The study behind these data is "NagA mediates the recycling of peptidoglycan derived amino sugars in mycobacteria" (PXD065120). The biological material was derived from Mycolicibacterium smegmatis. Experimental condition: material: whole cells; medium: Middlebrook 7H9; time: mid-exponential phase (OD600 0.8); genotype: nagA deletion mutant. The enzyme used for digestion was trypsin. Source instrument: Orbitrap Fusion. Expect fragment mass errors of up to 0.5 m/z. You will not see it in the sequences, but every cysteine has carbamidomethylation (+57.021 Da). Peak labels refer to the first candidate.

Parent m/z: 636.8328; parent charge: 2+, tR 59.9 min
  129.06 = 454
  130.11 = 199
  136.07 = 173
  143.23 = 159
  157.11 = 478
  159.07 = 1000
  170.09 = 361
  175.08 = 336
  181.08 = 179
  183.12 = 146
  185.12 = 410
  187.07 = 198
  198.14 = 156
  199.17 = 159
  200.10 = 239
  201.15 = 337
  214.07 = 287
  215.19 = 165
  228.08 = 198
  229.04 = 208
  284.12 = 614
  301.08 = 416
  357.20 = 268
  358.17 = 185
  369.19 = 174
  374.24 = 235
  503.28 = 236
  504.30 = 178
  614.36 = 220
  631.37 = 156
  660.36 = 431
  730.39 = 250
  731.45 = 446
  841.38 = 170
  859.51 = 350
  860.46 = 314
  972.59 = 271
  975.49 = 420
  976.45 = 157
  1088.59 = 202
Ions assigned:
129.06	y1-H2O
284.12	b2-NH3
301.08	b2
357.20	y3-NH3
374.24	y3
503.28	y4
614.36	y5-NH3 or a5
631.37	y5
730.39	y6
841.38	y7-H2O
859.51	y7
972.59	y8
Peptide candidates:
1) WNIEVQENLK (confidence 99%)
Formula: C57H89N15O18 | Theoretical neutral mass: 1271.6510 Da | Precursor mass error: +0.0 ppm | Matched intensity: 32% | Bond coverage: 6 of 9 | Protein match: 3-ketosteroid-9-alpha-monooxygenase, oxygenase component (kshA, A0R4R3) | Taxon: Mycolicibacterium smegmatis